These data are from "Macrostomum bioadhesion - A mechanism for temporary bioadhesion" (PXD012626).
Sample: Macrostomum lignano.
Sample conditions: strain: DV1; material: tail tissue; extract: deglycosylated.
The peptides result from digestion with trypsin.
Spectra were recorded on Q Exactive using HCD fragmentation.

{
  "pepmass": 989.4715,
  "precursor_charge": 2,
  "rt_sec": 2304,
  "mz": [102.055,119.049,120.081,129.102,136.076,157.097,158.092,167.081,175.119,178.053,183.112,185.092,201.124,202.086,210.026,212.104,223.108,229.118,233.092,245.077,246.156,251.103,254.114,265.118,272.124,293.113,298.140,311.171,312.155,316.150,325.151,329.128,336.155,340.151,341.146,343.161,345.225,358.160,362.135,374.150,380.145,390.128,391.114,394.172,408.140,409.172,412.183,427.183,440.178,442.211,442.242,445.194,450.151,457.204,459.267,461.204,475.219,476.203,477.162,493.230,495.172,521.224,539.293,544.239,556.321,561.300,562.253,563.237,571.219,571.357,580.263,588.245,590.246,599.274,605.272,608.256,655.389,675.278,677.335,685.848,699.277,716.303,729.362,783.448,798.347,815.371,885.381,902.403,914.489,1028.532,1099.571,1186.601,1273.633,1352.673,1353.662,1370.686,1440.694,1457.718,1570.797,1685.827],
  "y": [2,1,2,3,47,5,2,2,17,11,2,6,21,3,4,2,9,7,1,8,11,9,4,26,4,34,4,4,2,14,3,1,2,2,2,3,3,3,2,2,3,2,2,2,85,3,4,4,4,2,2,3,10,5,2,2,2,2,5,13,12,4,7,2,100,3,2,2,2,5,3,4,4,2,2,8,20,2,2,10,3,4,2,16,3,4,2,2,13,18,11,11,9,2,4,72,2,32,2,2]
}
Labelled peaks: E immonium (102.055) | Y immonium (136.076) | internal SP-CO (157.097) | y1-NH3 (158.092) | internal SP-H2O (167.081) | y1 (175.119) | internal IS-H2O (183.112) | internal SP (185.092) | internal IS (201.124) | internal PN (212.104) | internal DI (229.118) | internal ED (245.077) | y2 (246.156) | internal SPS-H2O (254.114) | a2 (265.118) | internal SPS (272.124) | b2 (293.113) | internal DIS-H2O (298.140) | internal VPN (311.171) | internal DIS (316.150) | internal EDI-H2O (340.151) | internal PSSA (343.161) | y3 (345.225) | internal EDI (358.160) | internal NMQ (374.150) | a3 (380.145) | b3-H2O (390.128) | b3 (408.140) | y4-NH3 (442.242) | internal EDIS (445.194) | internal PSSAN (457.204) | y4 (459.267) | a4 (493.230) | b4 (521.224) | y5-NH3 (539.293) | y5 (556.321) | a5 (580.263) | internal PSSANM (588.245) | b5-H2O (590.246) | b5 (608.256) | y6 (655.389) | y13-NH3²⁺ (677.335) | y13²⁺ (685.848) | y14²⁺ (729.362) | y7 (783.448) | y8 (914.489) | y9 (1028.532) | y10 (1099.571) | y11 (1186.601) | y12 (1273.633) | y13-H2O (1352.673) | y13-NH3 (1353.662) | y13 (1370.686) | y14-NH3 (1440.694) | y14 (1457.718) | y15 (1570.797) | y16 (1685.827)
Putative IDs:
- YEDISPSSANMQVPNVAR	confident
PTMs: none | Calculated monoisotopic mass: 1976.9262 Da | Intensity explained: 83% | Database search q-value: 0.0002 | Protein match: Eukaryotic translation initiation factor 5A (A0A1I8HX51) | Location: 73-90 | Neutral mass: 1976.928 Da